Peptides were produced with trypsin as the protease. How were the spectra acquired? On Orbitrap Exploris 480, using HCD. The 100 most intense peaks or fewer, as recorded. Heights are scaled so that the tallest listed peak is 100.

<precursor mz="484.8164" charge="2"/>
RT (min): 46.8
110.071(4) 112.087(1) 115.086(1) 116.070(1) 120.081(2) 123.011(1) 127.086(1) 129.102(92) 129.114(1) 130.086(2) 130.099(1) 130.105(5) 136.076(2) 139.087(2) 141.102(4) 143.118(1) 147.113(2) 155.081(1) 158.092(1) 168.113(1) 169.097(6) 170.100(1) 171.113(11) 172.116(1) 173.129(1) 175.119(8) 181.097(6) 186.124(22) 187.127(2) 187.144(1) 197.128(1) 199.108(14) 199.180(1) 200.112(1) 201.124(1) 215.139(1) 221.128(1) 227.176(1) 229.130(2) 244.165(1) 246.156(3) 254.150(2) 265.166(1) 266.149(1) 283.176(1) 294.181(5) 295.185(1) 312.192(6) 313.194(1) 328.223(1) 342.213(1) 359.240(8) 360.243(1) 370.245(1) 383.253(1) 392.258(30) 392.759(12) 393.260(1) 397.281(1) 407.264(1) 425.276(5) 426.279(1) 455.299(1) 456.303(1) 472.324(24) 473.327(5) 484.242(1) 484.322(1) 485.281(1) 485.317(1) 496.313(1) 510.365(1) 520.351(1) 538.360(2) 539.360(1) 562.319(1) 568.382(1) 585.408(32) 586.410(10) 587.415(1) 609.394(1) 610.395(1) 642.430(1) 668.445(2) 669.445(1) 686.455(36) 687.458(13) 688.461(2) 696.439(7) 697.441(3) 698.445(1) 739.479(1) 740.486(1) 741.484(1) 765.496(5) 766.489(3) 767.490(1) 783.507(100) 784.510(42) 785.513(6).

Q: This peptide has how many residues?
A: The peptide has 9 residues.

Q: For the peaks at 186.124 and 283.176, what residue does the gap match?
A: Gap: 97.052 | Match: proline (P) | Residue mass: 97.053

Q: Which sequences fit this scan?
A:
- GKPTILIAR (near certain)

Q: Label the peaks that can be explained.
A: 175.12 is y1 | 246.16 is y2 | 359.24 is y3 | 472.32 is y4 | 585.41 is y5 | 686.46 is y6 | 783.51 is y7 | 392.26 is y7++ | 456.30 is y8++ | 186.12 is b2 | 283.18 is b3 | 158.09 is y1-NH3 | 229.13 is y2-NH3 | 342.21 is y3-NH3 | 455.30 is y4-NH3 | 568.38 is y5-NH3 | 668.45 is y6-H2O | 765.50 is y7-H2O | 766.49 is y7-NH3 | 383.25 is y7-H2O++ | 168.11 is b2-H2O | 169.10 is b2-NH3 | 265.17 is b3-H2O | 266.15 is b3-NH3 | 171.11 is PT-CO internal | 181.10 is PT-H2O internal | 187.14 is TI-CO internal | 197.13 is TI-H2O internal | 199.11 is PT internal | 199.18 is IL-CO internal | 215.14 is TI internal | 227.18 is IL internal | 294.18 is PTI-H2O internal | 312.19 is PTI internal | 328.22 is TIL internal | 425.28 is PTIL internal | 538.36 is PTILI internal | 609.39 is PTILIA internal | 112.09 is immonium R-NH3 | 129.11 is immonium R | 170.10 is b2-NH3 M+1 | 172.12 is PT-CO internal M+1 | 187.13 is b2 M+1 | 200.11 is PT internal M+1 | 295.19 is PTI-H2O internal M+1 | 313.19 is PTI internal M+1 | 360.24 is y3 M+1 | 392.76 is y7++ M+1 | 393.26 is y7++ M+2 | 426.28 is PTIL internal M+1 | 473.33 is y4 M+1 | 539.36 is PTILI internal M+1 | 586.41 is y5 M+1 | 587.42 is y5 M+2 | 669.45 is y6-H2O M+1 | 687.46 is y6 M+1 | 688.46 is y6 M+2 | 767.49 is y7-NH3 M+1 | 784.51 is y7 M+1 | 785.51 is y7 M+2